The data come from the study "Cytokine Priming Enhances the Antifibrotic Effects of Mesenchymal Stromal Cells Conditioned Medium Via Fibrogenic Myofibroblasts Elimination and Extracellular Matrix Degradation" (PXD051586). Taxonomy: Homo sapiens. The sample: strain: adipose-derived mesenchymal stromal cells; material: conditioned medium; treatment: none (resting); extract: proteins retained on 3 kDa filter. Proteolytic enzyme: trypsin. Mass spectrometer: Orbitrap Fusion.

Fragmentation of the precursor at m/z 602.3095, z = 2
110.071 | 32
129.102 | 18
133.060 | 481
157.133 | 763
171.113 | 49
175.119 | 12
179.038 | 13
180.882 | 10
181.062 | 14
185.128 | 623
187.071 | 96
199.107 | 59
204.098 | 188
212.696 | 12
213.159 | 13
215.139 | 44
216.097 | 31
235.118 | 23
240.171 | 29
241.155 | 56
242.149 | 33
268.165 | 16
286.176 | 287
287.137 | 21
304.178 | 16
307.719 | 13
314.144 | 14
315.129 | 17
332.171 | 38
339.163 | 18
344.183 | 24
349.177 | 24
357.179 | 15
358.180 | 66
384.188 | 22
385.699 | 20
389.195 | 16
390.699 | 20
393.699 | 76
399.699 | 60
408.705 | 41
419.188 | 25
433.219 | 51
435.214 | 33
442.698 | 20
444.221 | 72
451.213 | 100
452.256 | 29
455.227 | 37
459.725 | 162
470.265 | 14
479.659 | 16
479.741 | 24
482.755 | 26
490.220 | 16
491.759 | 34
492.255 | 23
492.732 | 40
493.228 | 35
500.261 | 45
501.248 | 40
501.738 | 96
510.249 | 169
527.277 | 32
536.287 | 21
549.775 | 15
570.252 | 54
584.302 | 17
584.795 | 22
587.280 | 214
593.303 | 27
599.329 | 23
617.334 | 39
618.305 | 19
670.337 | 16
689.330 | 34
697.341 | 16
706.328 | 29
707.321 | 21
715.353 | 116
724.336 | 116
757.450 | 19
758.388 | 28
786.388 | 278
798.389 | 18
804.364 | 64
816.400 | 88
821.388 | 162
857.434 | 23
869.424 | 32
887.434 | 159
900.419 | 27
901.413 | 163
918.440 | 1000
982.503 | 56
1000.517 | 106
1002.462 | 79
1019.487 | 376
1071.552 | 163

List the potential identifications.
1. AITPPHPASQAN 99%

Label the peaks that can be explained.
110.071 -> H immonium, 133.060 -> y1+, 157.133 -> a2+, 171.113 -> int(TP-CO), 185.128 -> b2+, 187.071 -> y2-NH3+, 199.107 -> int(TP), 204.098 -> y2+, 215.139 -> int(IT), 216.097 -> int(SQ), 235.118 -> int(PH), 268.165 -> b3-H2O+, 286.176 -> b3+, 287.137 -> int(ASQ), 314.144 -> y3-H2O+, 315.129 -> y3-NH3+, 332.171 -> int(PPH), 384.188 -> int(PASQ), 419.188 -> y4+, 433.219 -> int(TPPH), 451.213 -> y9-NH3++, 455.227 -> int(PASQA), 459.725 -> y9++, 490.220 -> y5+, 491.759 -> b10-H2O++, 492.255 -> b10-NH3++, 500.261 -> int(PPHPA), 501.248 -> y10-H2O++, 501.738 -> y10-NH3++, 510.249 -> y10++, 527.277 -> b11-H2O++, 536.287 -> b11++, 570.252 -> y6-NH3+, 587.280 -> y6+, 593.303 -> prec-H2O++, 599.329 -> b6-H2O+, 617.334 -> b6+, 706.328 -> y7-H2O+, 724.336 -> y7+, 804.364 -> y8-NH3+, 821.388 -> y8+, 900.419 -> y9-H2O+, 901.413 -> y9-NH3+, 918.440 -> y9+, 982.503 -> b10-H2O+, 1000.517 -> b10+, 1002.462 -> y10-NH3+, 1019.487 -> y10+, 1071.552 -> b11+